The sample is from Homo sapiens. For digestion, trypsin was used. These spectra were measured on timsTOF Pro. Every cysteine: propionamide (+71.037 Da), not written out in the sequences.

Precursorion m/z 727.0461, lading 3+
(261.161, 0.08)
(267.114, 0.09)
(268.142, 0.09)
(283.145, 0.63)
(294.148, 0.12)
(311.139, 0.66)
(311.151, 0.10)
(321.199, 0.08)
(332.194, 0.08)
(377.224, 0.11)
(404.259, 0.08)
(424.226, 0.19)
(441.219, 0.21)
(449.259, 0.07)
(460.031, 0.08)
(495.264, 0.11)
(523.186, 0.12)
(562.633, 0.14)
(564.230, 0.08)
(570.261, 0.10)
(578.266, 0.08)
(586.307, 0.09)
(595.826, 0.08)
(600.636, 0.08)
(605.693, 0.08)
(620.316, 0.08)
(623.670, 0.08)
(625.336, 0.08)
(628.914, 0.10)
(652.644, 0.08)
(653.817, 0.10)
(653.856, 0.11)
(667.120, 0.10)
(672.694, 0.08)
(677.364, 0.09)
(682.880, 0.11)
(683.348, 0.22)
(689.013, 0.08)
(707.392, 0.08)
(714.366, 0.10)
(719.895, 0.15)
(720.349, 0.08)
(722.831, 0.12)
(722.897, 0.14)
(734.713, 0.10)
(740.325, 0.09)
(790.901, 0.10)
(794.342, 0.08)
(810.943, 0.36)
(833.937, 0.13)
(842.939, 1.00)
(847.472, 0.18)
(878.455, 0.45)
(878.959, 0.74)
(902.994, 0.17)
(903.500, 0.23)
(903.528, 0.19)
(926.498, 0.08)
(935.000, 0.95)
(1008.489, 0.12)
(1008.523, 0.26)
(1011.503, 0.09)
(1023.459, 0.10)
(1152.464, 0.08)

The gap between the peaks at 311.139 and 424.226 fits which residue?
The residue matching the gap of 113.087 is leucine or isoleucine (L/I), residue mass 113.084.

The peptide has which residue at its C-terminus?
Lysine (K)

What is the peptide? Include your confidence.
YFIAPSGHGLKPLDIEFM[+15.9949]K [high]

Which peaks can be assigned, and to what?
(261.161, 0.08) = internal FI
(267.114, 0.09) = ?
(268.142, 0.09) = ?
(283.145, 0.63) = a2
(294.148, 0.12) = y2
(311.139, 0.66) = b2
(311.151, 0.10) = ?
(321.199, 0.08) = ?
(332.194, 0.08) = internal FIA
(377.224, 0.11) = ?
(404.259, 0.08) = ?
(424.226, 0.19) = b3
(441.219, 0.21) = y3
(449.259, 0.07) = ?
(460.031, 0.08) = ?
(495.264, 0.11) = b4
(523.186, 0.12) = ?
(562.633, 0.14) = ?
(564.230, 0.08) = ?
(570.261, 0.10) = y4
(578.266, 0.08) = ?
(586.307, 0.09) = b11^2+
(595.826, 0.08) = ?
(600.636, 0.08) = ?
(605.693, 0.08) = ?
(620.316, 0.08) = ?
(623.670, 0.08) = y17^3+
(625.336, 0.08) = y10^2+
(628.914, 0.10) = ?
(652.644, 0.08) = ?
(653.817, 0.10) = ?
(653.856, 0.11) = y11^2+
(667.120, 0.10) = ?
(672.694, 0.08) = y18^3+
(677.364, 0.09) = ?
(682.880, 0.11) = b13-NH3^2+
(683.348, 0.22) = y5
(689.013, 0.08) = ?
(707.392, 0.08) = ?
(714.366, 0.10) = ?
(719.895, 0.15) = ?
(720.349, 0.08) = ?
(722.831, 0.12) = ?
(722.897, 0.14) = ?
(734.713, 0.10) = ?
(740.325, 0.09) = ?
(790.901, 0.10) = ?
(794.342, 0.08) = ?
(810.943, 0.36) = y15-CH4SO^2+
(833.937, 0.13) = y15-H2O^2+
(842.939, 1.00) = y15^2+
(847.472, 0.18) = ?
(878.455, 0.45) = y16^2+
(878.959, 0.74) = y16^2+ 13C
(902.994, 0.17) = ?
(903.500, 0.23) = ?
(903.528, 0.19) = ?
(926.498, 0.08) = y17-NH3^2+
(935.000, 0.95) = y17^2+
(1008.489, 0.12) = b18-NH3^2+
(1008.523, 0.26) = y8
(1011.503, 0.09) = ?
(1023.459, 0.10) = ?
(1152.464, 0.08) = ?